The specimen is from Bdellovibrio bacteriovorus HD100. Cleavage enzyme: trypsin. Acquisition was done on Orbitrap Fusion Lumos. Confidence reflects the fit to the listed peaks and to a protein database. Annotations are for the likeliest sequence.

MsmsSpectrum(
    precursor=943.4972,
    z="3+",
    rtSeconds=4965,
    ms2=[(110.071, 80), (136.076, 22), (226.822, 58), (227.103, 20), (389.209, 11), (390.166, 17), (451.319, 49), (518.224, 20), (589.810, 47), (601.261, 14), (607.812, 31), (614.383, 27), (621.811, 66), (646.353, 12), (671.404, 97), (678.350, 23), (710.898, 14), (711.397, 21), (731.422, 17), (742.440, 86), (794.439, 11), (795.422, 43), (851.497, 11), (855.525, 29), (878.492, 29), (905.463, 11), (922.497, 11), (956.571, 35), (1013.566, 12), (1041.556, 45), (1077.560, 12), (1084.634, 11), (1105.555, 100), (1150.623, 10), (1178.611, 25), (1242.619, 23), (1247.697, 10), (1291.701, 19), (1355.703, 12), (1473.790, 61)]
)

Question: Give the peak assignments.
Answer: 451.319 -> y1 +K(tmtpro), 614.383 -> y2 +Y, 671.404 -> y3 +G, 742.440 -> y4 +A, 855.525 -> y5 +L, 956.571 -> y6 +T, 1084.634 -> y7 +Q, 1247.697 -> y8 +Y, 1473.790 -> y10 +PE, 795.422 -> b4, 1105.555 -> b6 +FY, 1242.619 -> b7 +H, 621.811 -> b7^2, 1355.703 -> b8 +L, 678.350 -> b8^2, 731.422 -> b4-CH4SO, 878.492 -> b5-CH4SO, 1041.556 -> b6-CH4SO, 1178.611 -> b7-CH4SO, 1291.701 -> b8-CH4SO, 1077.560 -> a6, 227.103 -> internal PE, 390.166 -> internal PEY, 518.224 -> internal PEYQ, 110.071 -> imm(H), 136.076 -> imm(Y)

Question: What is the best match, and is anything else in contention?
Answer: (tmtpro)-M(ox)LTEFYHLPEYQTLAGYK(tmtpro)
Probability: 0.99
Runners-up: none